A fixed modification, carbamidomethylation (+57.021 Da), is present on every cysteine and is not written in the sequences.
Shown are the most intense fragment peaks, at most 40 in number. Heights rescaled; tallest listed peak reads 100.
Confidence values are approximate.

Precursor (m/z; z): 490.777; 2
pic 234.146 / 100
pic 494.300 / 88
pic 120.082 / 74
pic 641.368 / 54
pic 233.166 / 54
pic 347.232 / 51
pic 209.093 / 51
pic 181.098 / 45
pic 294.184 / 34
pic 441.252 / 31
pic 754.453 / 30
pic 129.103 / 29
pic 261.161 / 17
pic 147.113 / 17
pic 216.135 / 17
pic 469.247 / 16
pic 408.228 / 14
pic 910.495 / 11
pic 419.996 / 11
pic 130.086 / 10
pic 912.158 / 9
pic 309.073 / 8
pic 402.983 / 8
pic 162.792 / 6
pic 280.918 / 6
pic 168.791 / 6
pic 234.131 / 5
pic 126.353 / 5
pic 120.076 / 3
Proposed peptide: EPLFFLSK
Certainty: confident, 99%
Alternatives: none close
Formula: C49H73N9O12
Calculated mass: 979.5379 Da
Backbone bonds with an ion: 6 of 7
From protein: Hyaluronidase-4 (HYAL4, Q2M3T9)
Species: Homo sapiens
Neutral mass: 979.539 Da
Residues the ladder does not order: E1-P2
What each peak is: imm. F = 120.082, y1-H2O = 129.103, y1-NH3 = 130.086, y1 = 147.113, b2-H2O = 209.093, y2-H2O = 216.135, int(LF-CO) = 233.166, y2 = 234.146, int(LF) = 261.161, y3 = 347.232, int(LFF) = 408.228, b4-H2O = 469.247, y4 = 494.300, y5 = 641.368, y6 = 754.453

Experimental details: Taxonomy: Homo sapiens. These are HCD spectra.